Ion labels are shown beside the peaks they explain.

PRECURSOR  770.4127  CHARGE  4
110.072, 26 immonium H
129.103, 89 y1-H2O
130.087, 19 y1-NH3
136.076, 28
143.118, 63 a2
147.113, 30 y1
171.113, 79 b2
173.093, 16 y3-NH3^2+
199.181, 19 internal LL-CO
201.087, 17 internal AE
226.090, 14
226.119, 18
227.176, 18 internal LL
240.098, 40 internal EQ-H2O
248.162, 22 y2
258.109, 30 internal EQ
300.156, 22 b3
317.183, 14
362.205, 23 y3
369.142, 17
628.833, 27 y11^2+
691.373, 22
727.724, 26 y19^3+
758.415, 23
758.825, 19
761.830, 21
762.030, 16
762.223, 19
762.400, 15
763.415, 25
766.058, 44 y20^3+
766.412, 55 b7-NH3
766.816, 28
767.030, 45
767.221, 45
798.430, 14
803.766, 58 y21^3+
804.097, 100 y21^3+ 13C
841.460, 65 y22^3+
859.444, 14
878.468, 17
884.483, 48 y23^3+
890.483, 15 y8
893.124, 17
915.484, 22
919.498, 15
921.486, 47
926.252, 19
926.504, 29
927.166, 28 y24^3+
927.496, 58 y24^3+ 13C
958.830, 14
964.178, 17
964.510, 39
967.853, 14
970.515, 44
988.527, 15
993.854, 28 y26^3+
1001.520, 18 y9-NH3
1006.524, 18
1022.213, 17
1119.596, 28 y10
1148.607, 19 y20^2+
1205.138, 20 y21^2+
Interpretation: VAEQELLDAS[Formyl]ERVQLLHTQNTSLINTK
Estimated probability: 75%
Other possibilities: none of these [25%]
Neutral mass: 3077.622 Da

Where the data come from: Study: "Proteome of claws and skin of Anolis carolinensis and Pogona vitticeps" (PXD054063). The study covers Anolis carolinensis and Pogona vitticeps. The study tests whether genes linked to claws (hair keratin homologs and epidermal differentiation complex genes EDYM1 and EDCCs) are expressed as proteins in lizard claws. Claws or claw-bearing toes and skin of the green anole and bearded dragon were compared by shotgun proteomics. Conditions of this sample: material: back skin. Digestion: trypsin. Mass spectrometer: Orbitrap Exploris 480. Fragmentation method: HCD.